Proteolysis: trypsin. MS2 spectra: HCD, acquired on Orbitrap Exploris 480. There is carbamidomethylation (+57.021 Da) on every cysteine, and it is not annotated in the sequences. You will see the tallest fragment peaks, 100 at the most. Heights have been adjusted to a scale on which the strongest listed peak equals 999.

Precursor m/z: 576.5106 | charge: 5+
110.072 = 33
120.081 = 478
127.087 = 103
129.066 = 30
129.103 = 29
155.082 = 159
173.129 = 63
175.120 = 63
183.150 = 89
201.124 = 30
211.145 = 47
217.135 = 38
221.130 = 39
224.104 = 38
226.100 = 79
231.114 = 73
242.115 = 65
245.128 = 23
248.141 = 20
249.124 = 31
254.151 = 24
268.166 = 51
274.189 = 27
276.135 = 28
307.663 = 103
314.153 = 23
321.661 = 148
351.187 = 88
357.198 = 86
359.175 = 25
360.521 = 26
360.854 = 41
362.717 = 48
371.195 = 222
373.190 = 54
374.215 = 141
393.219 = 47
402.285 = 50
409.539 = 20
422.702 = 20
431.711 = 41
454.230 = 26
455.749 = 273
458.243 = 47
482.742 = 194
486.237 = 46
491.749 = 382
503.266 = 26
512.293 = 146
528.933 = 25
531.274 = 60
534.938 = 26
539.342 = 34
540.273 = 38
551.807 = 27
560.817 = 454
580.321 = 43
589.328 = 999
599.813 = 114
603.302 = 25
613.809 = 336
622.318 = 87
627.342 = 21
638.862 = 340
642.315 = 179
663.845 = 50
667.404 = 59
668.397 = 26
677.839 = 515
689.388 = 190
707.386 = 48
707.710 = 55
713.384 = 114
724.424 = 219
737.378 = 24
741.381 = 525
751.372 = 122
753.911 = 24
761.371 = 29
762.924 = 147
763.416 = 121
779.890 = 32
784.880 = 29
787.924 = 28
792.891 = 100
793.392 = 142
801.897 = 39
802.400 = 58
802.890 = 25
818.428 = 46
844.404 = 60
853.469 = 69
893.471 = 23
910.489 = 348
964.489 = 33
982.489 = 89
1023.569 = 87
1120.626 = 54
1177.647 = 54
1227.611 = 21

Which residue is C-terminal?
Arginine, i.e. R.

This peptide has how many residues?
Number of residues: 27.

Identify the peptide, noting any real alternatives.
  YRGQHVPGSPFQFTVGPLGEGGAHKVR	high

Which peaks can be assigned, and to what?
175.120: y1+ +R; 274.189: y2+ +V; 402.285: y3+ +K; 539.342: y4+ +H; 667.404: y6+ +GA; 724.424: y7+ +G; 362.717: y7++; 853.469: y8+ +E; 910.489: y9+ +G; 455.749: y9++; 1023.569: y10+ +L; 512.293: y10++; 1120.626: y11+ +P; 560.817: y11++; 374.215: y11+++; 1177.647: y12+ +G; 589.328: y12++; 393.219: y12+++; 638.862: y13++ +V; 689.388: y14++ +T; 762.924: y15++ +F; 713.384: y21+++; 642.315: b5+; 321.661: b5++; 741.381: b6+ +V; 371.195: b6++; 982.489: b9+ +PGS; 491.749: b9++; 540.273: b10++ +P; 360.521: b10+++; 613.809: b11++ +F; 409.539: b11+++; 677.839: b12++ +Q; 751.372: b13++ +F; 801.897: b14++ +T; 534.938: b14+++; 893.471: y9-NH3+; 551.807: y11-H2O++; 580.321: y12-H2O++; 753.911: y15-H2O++; 818.428: y16-NH3++; 964.489: b9-H2O+; 482.742: b9-H2O++; 531.274: b10-H2O++; 792.891: b14-H2O++; 793.392: b14-NH3++; 127.087: int PG-CO; 129.066: int GA; 155.082: int PG; 173.129: int TV-CO; 183.150: int PL-CO; 201.124: int TV; 211.145: int PL; 217.135: int PF-CO; 221.130: int FT-CO; 224.104: int PGS-H2O; 231.114: int FT-H2O; 242.115: int PGS; 245.128: int PF; 248.141: int FQ-CO; 249.124: int FT; 254.151: int VPG; 268.166: int GPL; 276.135: int FQ; 373.190: int PFQ; 454.230: int PLGEG; 486.237: int PGSPF; 110.072: immonium H; 120.081: immonium F; 802.400: b14++ 13C

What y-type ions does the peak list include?
y1, y2, y3, y4, y6, y7, y8, y9, y10, y11, y12, y13, y14, y15 and y21.

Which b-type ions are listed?
b5, b6, b9, b10, b11, b12, b13 and b14.

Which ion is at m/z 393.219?
Assignment for m/z 393.219: y12+++, i.e. the last 12 residues (GPLGEGGAHKVR), charge 3+.

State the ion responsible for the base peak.
m/z 589.328 corresponds to y12++, i.e. the last 12 residues (GPLGEGGAHKVR), charge 2+.